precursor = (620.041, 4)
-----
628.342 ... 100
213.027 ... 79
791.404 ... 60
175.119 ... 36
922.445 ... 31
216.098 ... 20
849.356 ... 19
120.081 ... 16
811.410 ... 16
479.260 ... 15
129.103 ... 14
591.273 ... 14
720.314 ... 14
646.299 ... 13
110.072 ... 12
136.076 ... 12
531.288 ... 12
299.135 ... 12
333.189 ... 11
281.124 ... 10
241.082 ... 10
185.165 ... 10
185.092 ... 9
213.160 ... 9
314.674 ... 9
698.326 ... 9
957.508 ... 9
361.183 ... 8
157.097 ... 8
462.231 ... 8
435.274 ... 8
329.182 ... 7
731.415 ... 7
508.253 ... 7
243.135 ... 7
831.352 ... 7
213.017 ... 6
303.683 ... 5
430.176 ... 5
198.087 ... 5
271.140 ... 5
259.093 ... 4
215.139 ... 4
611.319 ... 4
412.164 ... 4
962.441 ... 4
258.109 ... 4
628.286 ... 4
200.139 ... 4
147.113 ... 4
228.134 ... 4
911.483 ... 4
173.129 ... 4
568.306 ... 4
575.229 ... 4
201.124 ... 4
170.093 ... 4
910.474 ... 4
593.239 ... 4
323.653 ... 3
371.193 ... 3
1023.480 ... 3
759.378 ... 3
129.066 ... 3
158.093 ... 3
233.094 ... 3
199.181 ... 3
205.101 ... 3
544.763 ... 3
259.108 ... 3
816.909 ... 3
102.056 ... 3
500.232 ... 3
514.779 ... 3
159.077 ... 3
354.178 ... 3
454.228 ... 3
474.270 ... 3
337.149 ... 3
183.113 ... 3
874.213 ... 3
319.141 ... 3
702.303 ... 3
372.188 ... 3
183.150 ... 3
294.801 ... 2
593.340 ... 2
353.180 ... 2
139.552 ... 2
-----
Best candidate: KM(ox)QQNIQELEEQLEEEESAR, probability 90%
Modifications: oxidation on M2
Theoretical neutral mass: 2476.1388 Da
Share of listed intensity explained: 19%
Cleavages seen: 9 of 19
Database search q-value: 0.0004
Source protein: Myosin-9 (MYH9, P35579)
Location: 940-959
Organism: Homo sapiens
Precursor neutral mass: 2476.135 Da
Order not fixed by the main ion series: K1-N5, Q7-Q12, S18-A19
Identified fragments: 175.119 y1 +R, 333.189 y3 +SA, 462.231 y4 +E, 591.273 y5 +E, 720.314 y6 +E, 849.356 y7 +E, 962.441 y8 +L, 646.299 b5, 323.653 b5^2, 759.378 b6 +I, 158.093 y1-NH3, 702.303 y6-H2O, 831.352 y7-H2O, 259.108 b2-NH3, 628.286 b5-H2O, 371.193 b6-H2O^2, 500.232 b8-NH3^2, 102.056 imm(E)

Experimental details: Sample conditions: material: SDS-PAGE gel band of immunoprecipitate; treatment: immunoprecipitation with monoclonal antibody; extract: antibody pull-down, in-gel digest. The peptides result from digestion with trypsin. Fragmentation was done with HCD.